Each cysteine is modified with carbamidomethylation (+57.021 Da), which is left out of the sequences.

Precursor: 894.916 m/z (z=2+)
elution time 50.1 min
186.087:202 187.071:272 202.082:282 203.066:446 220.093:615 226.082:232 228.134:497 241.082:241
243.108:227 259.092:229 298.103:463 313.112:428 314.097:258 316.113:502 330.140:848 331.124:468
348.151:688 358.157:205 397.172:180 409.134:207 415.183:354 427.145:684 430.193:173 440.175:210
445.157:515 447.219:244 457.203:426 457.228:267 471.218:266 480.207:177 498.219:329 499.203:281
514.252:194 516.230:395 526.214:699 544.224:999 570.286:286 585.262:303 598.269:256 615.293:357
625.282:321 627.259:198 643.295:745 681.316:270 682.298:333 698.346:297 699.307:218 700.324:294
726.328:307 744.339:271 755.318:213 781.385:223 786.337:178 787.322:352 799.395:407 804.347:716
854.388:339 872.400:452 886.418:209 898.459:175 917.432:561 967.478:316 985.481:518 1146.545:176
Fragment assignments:
mz,ion
186.087,GQ internal
187.071,b2
202.082,y2-H2O
203.066,y2-NH3
220.093,y2
228.134,QV internal
241.082,EE-H2O internal
243.108,QN internal
259.092,EE internal
298.103,b3-H2O
316.113,b3
330.140,y3-H2O
331.124,y3-NH3
348.151,y3
415.183,GEEV internal
427.145,b4-H2O
430.193,y4-NH3
445.157,b4
447.219,y4
457.228,EEVV internal
516.230,a5
526.214,b5-H2O
544.224,b5
625.282,b6-H2O
643.295,b6
726.328,b7-H2O
744.339,b7
786.337,y8-H2O
787.322,y8-NH3
804.347,y8
854.388,b8-H2O
872.400,b8
917.432,y9
967.478,b9-H2O
985.481,b9
1146.545,y11
Assignment: EGEEVVTQIGDGQVQNS
Certainty: 0.99
Monoisotopic mass: 1787.8174 Da
Intensity explained: 68%
Bond coverage: 11 of 16
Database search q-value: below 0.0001
Protein match: DUF7907 domain-containing protein (SMACR_01984, A0A8S8ZJS3)
Protein positions: 262-278
Observed mass: 1787.817 Da
Order taken from the database: E1-G2, G10-Q13, N16-S17

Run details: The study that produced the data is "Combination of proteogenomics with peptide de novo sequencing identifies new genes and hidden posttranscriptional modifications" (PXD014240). The origin of the sample is Sordaria macrospora. Sample conditions: strain: R19027 (wild type); genotype: wild type; genome: PRJNA391581; material: mycelium; time: 7 days; medium: BMM liquid medium; method: trypsin digestion, pH 8. Proteolysis: trypsin.